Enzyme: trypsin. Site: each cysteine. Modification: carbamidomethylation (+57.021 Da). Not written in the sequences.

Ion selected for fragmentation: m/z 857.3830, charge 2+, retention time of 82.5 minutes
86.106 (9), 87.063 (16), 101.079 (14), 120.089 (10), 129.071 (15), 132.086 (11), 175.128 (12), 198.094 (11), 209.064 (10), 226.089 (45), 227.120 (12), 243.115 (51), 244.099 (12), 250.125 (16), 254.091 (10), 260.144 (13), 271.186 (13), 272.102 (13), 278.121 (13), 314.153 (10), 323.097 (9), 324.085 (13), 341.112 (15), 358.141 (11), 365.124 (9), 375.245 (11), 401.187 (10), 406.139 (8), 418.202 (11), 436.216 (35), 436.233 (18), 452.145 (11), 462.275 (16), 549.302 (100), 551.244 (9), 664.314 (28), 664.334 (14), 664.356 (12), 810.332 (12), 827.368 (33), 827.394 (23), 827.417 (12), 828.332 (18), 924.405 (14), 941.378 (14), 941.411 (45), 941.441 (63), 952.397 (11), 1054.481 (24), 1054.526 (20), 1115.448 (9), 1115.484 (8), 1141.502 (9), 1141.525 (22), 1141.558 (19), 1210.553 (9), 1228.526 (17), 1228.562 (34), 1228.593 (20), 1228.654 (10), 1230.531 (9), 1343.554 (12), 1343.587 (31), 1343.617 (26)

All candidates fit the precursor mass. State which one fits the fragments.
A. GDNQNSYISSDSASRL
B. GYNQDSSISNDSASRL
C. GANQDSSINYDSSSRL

Which one? C, GANQDSSINYDSSSRL.

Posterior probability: 99%
Fragment assignments:
- b3, 243.115
- int. NQD, 358.141
- y4, 462.275
- y5, 549.302
- y6, 664.334
- y7, 827.394
- y8-NH3, 924.405
- y8, 941.441
- y9, 1054.526
- y10, 1141.558
- y11, 1228.593
- y12, 1343.617